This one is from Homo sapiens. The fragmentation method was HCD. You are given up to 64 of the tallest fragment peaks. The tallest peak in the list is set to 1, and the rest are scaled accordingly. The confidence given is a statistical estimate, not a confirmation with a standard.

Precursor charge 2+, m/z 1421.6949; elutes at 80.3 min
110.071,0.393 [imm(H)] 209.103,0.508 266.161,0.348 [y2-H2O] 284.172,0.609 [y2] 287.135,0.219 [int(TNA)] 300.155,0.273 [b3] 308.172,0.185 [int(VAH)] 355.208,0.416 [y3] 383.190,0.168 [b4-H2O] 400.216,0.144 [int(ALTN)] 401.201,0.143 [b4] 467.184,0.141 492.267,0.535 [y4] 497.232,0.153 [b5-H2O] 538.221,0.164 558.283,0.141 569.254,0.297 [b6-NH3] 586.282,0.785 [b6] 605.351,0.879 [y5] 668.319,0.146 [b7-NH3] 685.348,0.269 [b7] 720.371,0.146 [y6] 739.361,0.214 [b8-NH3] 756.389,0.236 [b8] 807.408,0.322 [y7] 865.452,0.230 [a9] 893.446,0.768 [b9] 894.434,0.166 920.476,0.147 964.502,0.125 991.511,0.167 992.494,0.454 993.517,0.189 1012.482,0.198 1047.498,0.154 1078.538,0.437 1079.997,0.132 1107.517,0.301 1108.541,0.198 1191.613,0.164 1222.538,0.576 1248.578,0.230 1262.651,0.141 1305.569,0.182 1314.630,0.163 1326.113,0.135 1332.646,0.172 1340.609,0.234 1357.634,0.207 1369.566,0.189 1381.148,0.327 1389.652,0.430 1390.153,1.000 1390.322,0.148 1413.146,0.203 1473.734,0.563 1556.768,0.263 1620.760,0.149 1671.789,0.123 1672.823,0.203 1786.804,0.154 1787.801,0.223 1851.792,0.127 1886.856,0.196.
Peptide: DALTNAVAHVDDM[+15.9949]PNALSALSDLHAHK (0.90)
Modifications: oxidation on M13
Calculated monoisotopic mass: 2841.3716 Da
Precursor mass error: +1.3 ppm
Matched intensity: 44%
Protein's organism: Homo sapiens
Precursor neutral mass: 2841.375 Da
Residues whose order the peaks leave open: D1-L3, N5-A6, V10-L20, H26-K27